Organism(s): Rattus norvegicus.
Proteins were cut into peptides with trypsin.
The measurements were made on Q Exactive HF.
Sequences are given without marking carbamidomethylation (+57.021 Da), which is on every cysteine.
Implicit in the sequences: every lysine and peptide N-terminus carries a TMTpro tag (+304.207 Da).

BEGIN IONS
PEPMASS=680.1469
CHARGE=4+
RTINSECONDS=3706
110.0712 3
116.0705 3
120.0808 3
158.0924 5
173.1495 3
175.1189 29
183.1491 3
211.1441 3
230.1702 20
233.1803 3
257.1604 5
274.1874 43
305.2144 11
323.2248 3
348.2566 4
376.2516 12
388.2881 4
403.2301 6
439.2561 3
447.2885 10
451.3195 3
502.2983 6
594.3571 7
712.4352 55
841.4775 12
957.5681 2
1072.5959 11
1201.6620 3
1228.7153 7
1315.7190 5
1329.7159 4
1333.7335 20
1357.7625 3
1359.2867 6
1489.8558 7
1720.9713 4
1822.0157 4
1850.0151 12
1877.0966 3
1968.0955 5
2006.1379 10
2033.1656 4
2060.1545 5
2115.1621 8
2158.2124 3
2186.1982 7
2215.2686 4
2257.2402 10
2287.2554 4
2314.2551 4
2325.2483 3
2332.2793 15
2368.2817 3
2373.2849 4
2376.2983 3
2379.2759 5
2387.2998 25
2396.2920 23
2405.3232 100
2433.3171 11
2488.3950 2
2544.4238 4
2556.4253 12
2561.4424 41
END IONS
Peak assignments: 175.1189 -> y(1) +R, 274.1874 -> y(2) +V, 403.2301 -> y(3) +E, 502.2983 -> y(4) +V, 712.4352 -> y(6) +PI, 841.4775 -> y(7) +E, 1489.8558 -> y(10) +ESK, 376.2516 -> b(1) +A, 447.2885 -> b(2) +A, 594.3571 -> b(3) +F, 1228.7153 -> b(6) +SKD, 1357.7625 -> b(7) +E, 1877.0966 -> b(9) +SK, 2006.1379 -> b(10) +E, 158.0924 -> y(1)-17, 257.1604 -> y(2)-17, 348.2566 -> a(1), 1359.2867 -> prec(2+), 439.2561 -> internal-EPIV, 120.0808 -> Imm-F, 305.2144 -> tag ion
Assignment: AAFSKDESKEPIVEVR
Certainty: confident
Precursor mass error: +0.1 ppm
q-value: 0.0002
Taxon: Rattus norvegicus
Observed mass: 2716.558 Da
Residues whose order the peaks leave open: S4-D6, S8-K9, P11-I12